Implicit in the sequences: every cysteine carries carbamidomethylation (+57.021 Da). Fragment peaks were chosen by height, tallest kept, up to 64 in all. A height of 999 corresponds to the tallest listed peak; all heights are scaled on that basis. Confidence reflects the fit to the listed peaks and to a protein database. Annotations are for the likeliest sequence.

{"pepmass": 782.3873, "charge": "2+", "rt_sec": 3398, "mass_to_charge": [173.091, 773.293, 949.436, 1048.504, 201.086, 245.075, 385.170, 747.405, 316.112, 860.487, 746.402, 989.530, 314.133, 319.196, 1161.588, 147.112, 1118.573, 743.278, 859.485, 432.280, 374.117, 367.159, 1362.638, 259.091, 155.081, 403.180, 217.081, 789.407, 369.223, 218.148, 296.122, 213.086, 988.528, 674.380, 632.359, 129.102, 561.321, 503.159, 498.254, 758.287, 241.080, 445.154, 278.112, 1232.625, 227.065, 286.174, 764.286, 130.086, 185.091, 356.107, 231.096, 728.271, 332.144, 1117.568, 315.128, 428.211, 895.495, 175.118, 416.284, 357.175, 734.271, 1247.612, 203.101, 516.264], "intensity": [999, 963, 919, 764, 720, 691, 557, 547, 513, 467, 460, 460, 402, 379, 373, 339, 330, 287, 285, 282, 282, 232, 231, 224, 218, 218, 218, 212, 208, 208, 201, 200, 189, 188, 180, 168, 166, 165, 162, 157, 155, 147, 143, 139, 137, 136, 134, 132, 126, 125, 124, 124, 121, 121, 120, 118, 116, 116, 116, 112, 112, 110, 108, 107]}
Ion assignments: y1 +K (147.112) | y4 +GLV (416.284) | y7 +NGS (674.380) | y8 +D (789.407) | y9 +C (949.436) | y10 +V (1048.504) | y11 +L (1161.588) | y12 +A (1232.625) | b2 +ET (231.096) | b3 +T (332.144) | b4 +A (403.180) | b5 +L (516.264) | y1-H2O (129.102) | y1-NH3 (130.086) | b2-H2O (213.086) | b3-H2O (314.133) | b4-H2O (385.170) | b5-H2O (498.254) | a2 (203.101) | int. TAL (286.174)
Hits:
* ETTALVCDNGSGLVK, probability 0.99
Formula: C64H110N18O25S | Precursor mass error: -0.6 ppm | Intensity explained: 31% | Cleavages seen: 9 of 14 | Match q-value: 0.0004 | Measured neutral mass: 1562.760 Da | Peptide ends: one end was not made by the enzyme | Order taken from the database: E1-T2, N9-S11, G12-V14

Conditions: Sample source (organism): Mus musculus. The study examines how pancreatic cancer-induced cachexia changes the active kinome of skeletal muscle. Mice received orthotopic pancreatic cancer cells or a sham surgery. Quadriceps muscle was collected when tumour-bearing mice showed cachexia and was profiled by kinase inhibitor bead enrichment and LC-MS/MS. Conditions of this sample: strain: C57BL/6J; material: quadriceps muscle; extract: multiplexed kinase inhibitor bead enrichment. Digestion: trypsin. Mass spectrometer: Q Exactive HF. Fragmentation method: HCD.